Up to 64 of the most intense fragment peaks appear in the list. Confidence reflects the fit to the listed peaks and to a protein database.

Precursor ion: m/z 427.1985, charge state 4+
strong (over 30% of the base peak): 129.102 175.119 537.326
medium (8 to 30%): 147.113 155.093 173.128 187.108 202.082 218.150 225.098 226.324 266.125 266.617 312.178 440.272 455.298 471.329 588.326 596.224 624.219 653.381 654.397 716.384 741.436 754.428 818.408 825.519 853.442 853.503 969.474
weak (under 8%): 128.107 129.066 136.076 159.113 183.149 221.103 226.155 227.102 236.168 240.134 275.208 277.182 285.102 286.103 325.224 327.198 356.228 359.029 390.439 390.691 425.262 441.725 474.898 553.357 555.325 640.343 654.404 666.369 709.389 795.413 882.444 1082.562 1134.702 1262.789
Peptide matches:
1. M[Oxidation]HDSHLSSEEPKHR 99%
Theoretical neutral mass: 1704.7638 Da
Error: +0.6 ppm
Matched intensity: 25%
Cleavages seen: 11 of 13
Precursor neutral mass: 1704.765 Da
Peak assignments:
  175.119 y(1)
  221.103 b(2)-64
  285.102 b(2)
  312.178 y(2)
  390.439 y(13)^4+
  390.691 y(13)^4+ isotope
  440.272 y(3)
  441.725 y(7)^2+
  537.326 y(4)
  596.224 a(5)
  624.219 b(5)
  666.369 y(5)
  795.413 y(6)
  882.444 y(7)
  969.474 y(8)
  1082.562 y(9)
Likely also present: KQVVPEKPVKK (3+), giving y(1) 147.113, y(2) 275.208, b(3) 356.228, b(4) 455.298, y(4) 471.329, y(7) 825.519

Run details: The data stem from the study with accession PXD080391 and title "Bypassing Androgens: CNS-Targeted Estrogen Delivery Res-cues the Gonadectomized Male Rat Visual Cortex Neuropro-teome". In terms of species, the sample is from Rattus norvegicus. The sample was digested using trypsin. Data were collected on Orbitrap Exploris 480.